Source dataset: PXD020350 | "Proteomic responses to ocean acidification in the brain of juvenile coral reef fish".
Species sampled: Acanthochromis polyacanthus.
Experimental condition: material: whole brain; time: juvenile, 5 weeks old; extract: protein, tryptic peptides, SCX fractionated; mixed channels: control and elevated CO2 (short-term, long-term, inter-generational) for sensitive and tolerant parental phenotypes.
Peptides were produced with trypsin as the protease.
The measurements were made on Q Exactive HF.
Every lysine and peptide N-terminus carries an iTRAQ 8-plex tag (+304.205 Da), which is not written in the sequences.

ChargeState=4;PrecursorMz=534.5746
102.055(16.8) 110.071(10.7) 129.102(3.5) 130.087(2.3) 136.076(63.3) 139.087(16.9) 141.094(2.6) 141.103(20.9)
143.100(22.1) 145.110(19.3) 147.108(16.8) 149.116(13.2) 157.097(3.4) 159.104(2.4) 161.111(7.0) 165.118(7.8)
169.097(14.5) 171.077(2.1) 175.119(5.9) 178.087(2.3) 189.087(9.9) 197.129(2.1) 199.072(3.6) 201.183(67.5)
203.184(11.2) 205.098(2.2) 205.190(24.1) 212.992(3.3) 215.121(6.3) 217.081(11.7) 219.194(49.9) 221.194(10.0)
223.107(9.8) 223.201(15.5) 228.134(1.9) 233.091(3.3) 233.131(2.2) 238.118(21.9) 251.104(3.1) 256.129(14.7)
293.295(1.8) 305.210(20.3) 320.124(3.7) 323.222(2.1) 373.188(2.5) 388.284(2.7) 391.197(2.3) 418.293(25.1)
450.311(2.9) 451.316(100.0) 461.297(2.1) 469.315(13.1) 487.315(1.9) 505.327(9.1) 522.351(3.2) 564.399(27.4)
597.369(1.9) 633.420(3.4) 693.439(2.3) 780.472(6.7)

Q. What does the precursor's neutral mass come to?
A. Evaluating 4 × (m/z − 1.00728) gives 2134.269 Da.

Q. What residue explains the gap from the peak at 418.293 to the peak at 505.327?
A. The gap amounts to 87.034; the matching residue is serine (S) at residue mass 87.032.

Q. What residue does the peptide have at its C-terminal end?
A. Lysine (K)

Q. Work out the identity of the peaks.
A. 102.055 [imm(E)]; 136.076 [imm(Y)]; 238.118 [int PAS-H2O]; 256.129 [int PAS]; 305.210 [tag ion]; 418.293 [b1+]; 451.316 [y1+]; 469.315 [b3++]; 487.315 [b2-H2O+]; 505.327 [b2+]; 564.399 [y2+]; 693.439 [y3+]; 780.472 [y4+]

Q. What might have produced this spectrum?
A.
* LSKPASYSEIK: 0.99

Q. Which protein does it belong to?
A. Glyceraldehyde-3-phosphate dehydrogenase (A0A3Q1FAW6), residues 249 to 259; number of other genes with the same peptide: 1.

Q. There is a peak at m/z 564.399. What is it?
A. The peak at m/z 564.399 belongs to y2+, i.e. the last 2 residues (IK), charge 1+.

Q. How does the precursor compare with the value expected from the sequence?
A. The theoretical m/z is 534.5764, which gives an error of -3.4 ppm.